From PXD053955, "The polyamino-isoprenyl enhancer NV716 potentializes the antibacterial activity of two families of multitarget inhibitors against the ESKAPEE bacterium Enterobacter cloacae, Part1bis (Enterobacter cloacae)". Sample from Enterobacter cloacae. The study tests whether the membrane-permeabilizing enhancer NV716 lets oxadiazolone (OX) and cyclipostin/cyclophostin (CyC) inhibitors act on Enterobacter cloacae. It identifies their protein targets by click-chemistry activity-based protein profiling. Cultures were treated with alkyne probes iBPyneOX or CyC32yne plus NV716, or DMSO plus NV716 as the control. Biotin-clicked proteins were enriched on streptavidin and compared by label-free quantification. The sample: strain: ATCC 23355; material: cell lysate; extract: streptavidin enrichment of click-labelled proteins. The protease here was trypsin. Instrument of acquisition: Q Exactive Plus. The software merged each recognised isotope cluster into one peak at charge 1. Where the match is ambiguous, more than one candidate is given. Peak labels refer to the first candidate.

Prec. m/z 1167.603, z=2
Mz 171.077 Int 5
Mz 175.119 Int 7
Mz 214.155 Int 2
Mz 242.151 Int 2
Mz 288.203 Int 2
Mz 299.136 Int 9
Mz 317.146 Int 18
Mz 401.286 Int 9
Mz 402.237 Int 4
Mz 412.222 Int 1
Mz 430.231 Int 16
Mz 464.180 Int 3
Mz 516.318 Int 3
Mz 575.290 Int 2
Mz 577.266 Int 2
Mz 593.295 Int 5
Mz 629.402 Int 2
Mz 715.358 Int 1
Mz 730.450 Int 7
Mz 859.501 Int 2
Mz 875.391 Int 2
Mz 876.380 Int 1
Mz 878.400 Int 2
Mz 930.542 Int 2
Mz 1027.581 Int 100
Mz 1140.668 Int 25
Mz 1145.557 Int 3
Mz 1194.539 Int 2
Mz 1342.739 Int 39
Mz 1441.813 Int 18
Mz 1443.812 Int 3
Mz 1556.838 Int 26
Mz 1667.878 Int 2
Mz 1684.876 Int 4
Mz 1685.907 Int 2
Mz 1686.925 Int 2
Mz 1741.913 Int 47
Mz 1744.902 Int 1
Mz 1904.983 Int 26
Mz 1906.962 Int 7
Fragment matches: 171.08 b2-H2O, 175.12 y1, 214.16 internal QI-CO, 242.15 internal QI, 288.20 y2, 299.14 b3-H2O, 317.15 b3, 401.29 y3, 402.24 a4, 412.22 b4-H2O, 430.23 b4, 464.18 internal YGQD, 516.32 y4, 575.29 b5-H2O, 593.30 b5, 629.40 y5, 730.45 y6, 859.50 y7, 875.39 b8-H2O, 876.38 b8-NH3, 930.54 y8, 1027.58 y9, 1140.67 y10, 1194.54 b10, 1342.74 y11, 1441.81 y12, 1556.84 y13, 1667.88 y14-NH3, 1684.88 y14, 1741.91 y15, 1904.98 y16
Rank 1: STQIYGQDVW(+15.99)LPAETLDLIR (0.90)
Elemental formula: C105H164N26O34; Calculated monoisotopic mass: 2333.1903 Da; Intensity explained: 94%; Cleavages seen: 17 of 19; Protein: Isocitrate dehydrogenase [NADP] (icd, A0A7H8UIH3); Position in protein: 74-93; Precursor neutral mass: 2333.191 Da